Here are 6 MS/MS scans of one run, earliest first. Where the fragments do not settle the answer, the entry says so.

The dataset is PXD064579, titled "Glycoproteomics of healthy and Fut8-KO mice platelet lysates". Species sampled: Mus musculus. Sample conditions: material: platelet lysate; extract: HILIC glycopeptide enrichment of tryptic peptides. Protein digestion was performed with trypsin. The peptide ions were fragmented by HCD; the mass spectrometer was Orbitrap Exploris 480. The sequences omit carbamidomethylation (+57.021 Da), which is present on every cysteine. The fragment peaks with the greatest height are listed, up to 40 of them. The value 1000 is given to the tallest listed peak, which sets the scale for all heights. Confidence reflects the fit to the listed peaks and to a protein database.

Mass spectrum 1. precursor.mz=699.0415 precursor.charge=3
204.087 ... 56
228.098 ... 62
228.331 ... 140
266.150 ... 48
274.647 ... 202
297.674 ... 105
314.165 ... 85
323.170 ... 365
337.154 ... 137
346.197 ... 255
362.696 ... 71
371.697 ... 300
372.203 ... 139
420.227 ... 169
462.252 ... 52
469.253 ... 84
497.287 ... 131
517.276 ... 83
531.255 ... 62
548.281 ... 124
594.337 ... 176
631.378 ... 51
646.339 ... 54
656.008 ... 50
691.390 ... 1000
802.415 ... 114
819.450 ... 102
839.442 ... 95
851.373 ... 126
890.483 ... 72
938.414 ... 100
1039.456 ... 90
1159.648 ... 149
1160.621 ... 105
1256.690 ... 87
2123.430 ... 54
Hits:
1) QPQPPPPPPPATAQPPPGAPR	90%
Formula: C96H147N27O26
Precursor mass error: +0.8 ppm
Measured neutral mass: 2094.103 Da
Residues whose order the peaks leave open: Q1-P5, P9-T12, P17-R21
Peak identities:
| m/z | ion |
|---|---|
| 266.150 | int. PPA |
| 297.674 | y6²⁺ |
| 323.170 | int. PQP |
| 337.154 | b3-NH3 |
| 346.197 | y7²⁺ |
| 420.227 | int. PQPP |
| 497.287 | y5 |
| 517.276 | int. PQPPP |
| 531.255 | b5-NH3 |
| 548.281 | b5 |
| 594.337 | y6 |
| 691.390 | y7 |
| 802.415 | y8-NH3 |
| 819.450 | y8 |
| 839.442 | b8 |
| 890.483 | y9 |
| 1256.690 | y13 |

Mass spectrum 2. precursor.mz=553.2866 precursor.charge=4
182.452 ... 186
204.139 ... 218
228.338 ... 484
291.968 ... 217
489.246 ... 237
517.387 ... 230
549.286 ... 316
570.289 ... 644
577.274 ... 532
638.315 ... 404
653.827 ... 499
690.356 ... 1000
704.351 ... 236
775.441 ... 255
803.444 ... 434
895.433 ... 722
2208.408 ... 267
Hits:
1) QRYEILTPNSIPKGFM[+15.9949]DGK	90%
Formula: C98H156N26O30S
Precursor mass error: -1.3 ppm
Measured neutral mass: 2209.117 Da
Residues whose order the peaks leave open: Q1-E4, P8-I11, P12-K19
Peak identities:
| m/z | ion |
|---|---|
| 549.286 | b9-H2O²⁺ |
| 577.274 | b4 |
| 653.827 | y12²⁺ |
| 690.356 | b5 |
| 704.351 | y13²⁺ |
| 803.444 | b6 |
| 895.433 | y8 |

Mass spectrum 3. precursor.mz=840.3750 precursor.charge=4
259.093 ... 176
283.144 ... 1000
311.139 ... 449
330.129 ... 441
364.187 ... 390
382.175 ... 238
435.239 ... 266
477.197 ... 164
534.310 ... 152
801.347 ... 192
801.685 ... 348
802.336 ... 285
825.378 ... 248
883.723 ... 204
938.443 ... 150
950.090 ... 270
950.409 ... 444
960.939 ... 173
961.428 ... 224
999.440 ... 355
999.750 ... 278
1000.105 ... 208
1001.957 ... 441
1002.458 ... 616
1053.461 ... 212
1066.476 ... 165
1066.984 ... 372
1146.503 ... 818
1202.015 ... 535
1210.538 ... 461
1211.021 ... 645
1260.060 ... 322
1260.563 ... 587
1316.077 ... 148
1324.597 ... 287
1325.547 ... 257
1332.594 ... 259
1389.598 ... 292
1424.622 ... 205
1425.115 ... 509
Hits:
1) TVYFAEEVQCEGNSFHKSCFLCMVCKK	99%
Formula: C145H220N38O44S5
Precursor mass error: -1.2 ppm
Measured neutral mass: 3357.471 Da
Residues whose order the peaks leave open: T1-V2, A5-E6, G12-K17, S18-F20, C22-M23, C25-K27
Peak identities:
| m/z | ion |
|---|---|
| 259.093 | int. EE |
| 283.144 | int. YF-CO |
| 311.139 | int. YF |
| 330.129 | int. AEE |
| 364.187 | b3 |
| 382.175 | int. YFA |
| 435.239 | y3 |
| 477.197 | int. FAEE |
| 534.310 | y4 |
| 825.378 | y6 |
| 950.090 | y23³⁺ |
| 1001.957 | y16²⁺ |
| 1002.458 | y16²⁺ M+1 |
| 1053.461 | y25³⁺ |
| 1066.476 | y17²⁺ |
| 1066.984 | y17²⁺ M+1 |
| 1146.503 | y18²⁺ |
| 1202.015 | b20-H2O²⁺ |
| 1210.538 | y19²⁺ |
| 1211.021 | b20²⁺ |
| 1260.060 | y20²⁺ |
| 1260.563 | y20²⁺ M+1 |
| 1316.077 | y21-NH3²⁺ |
| 1324.597 | y21²⁺ |
| 1332.594 | y10 |
| 1424.622 | y23²⁺ |
| 1425.115 | y23²⁺ M+1 |

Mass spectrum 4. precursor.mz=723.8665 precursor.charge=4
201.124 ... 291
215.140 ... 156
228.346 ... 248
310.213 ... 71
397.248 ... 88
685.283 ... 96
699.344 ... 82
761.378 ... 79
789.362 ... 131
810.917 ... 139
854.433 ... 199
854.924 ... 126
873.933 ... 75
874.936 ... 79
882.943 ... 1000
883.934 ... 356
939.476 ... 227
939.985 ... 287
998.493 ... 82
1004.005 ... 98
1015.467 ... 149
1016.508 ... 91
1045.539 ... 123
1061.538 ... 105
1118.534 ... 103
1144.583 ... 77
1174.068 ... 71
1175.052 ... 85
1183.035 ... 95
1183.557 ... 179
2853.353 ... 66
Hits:
1) SLLTLEDNELGSGNFGTVKKGYYQMK	90%
Formula: C128H202N32O42S
Precursor mass error: -0.2 ppm
Measured neutral mass: 2891.437 Da
Residues whose order the peaks leave open: S1-L2, L3-E6, D7-N8, G13-V18, G21-K26
Peak identities:
| m/z | ion |
|---|---|
| 201.124 | b2 |
| 215.140 | int. LT |
| 397.248 | b4-H2O |
| 789.362 | y6 |
| 810.917 | y14²⁺ |
| 854.433 | y15²⁺ |
| 873.933 | y16-H2O²⁺ |
| 882.943 | y16²⁺ |
| 939.476 | y17²⁺ |
| 939.985 | y17²⁺ M+1 |
| 1004.005 | y18²⁺ |
| 1045.539 | y8 |
| 1118.534 | y20²⁺ |
| 1174.068 | y21-H2O²⁺ |

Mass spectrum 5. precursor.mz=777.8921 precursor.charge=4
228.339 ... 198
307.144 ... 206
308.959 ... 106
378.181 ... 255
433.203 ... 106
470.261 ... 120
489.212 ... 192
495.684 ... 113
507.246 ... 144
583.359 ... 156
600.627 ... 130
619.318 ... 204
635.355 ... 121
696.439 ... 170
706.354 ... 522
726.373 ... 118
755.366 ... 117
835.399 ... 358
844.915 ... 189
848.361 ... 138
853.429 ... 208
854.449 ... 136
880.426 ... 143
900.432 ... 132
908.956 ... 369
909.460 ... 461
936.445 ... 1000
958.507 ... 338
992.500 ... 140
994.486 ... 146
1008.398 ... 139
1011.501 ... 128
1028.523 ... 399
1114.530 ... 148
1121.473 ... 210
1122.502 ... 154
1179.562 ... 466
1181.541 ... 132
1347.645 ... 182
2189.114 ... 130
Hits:
1) AASEKSCNCLLLKVNQIGSVTESLQACK	90%
Formula: C128H222N38O45S3
Precursor mass error: -0.7 ppm
Measured neutral mass: 3107.539 Da
Residues whose order the peaks leave open: A1-N8, K13-N15, G18-V20, L24-Q25, C27-K28
Peak identities:
| m/z | ion |
|---|---|
| 307.144 | y2 |
| 378.181 | y3 |
| 489.212 | y4-NH3 |
| 495.684 | b9-H2O²⁺ |
| 619.318 | y5 |
| 706.354 | y6 |
| 835.399 | y7 |
| 844.915 | b15²⁺ |
| 848.361 | b8 |
| 900.432 | b16-NH3²⁺ |
| 908.956 | b16²⁺ |
| 909.460 | b16²⁺ M+1 |
| 936.445 | y8 |
| 1008.398 | b9 |
| 1028.523 | b19-H2O²⁺ |
| 1121.473 | b10 |
| 1179.562 | y11 |
| 1347.645 | b12 |

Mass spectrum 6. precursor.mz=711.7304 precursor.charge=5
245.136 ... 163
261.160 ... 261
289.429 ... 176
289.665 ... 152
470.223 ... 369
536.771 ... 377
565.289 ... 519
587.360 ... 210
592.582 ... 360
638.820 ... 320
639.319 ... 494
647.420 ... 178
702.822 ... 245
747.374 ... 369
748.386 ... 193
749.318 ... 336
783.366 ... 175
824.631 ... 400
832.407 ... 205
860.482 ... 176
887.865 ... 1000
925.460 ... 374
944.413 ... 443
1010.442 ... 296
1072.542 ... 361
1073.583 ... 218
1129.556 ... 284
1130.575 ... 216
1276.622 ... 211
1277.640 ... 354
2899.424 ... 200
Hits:
1) LFPSGLDQKDMHGDSEYNIMFGPDICGPGTKK	60%
2) something unlisted	40%
Measured neutral mass: 3553.616 Da
Peak identities:
| m/z | ion |
|---|---|
| 261.160 | b2 |
| 470.223 | int. PSGLD |
| 536.771 | y10²⁺ |
| 565.289 | y11²⁺ |
| 587.360 | y6 |
| 638.820 | y12²⁺ |
| 639.319 | y12²⁺ M+1 |
| 747.374 | y7 |
| 860.482 | y8 |
| 1072.542 | y10 |
| 1129.556 | y11 |
| 1276.622 | y12 |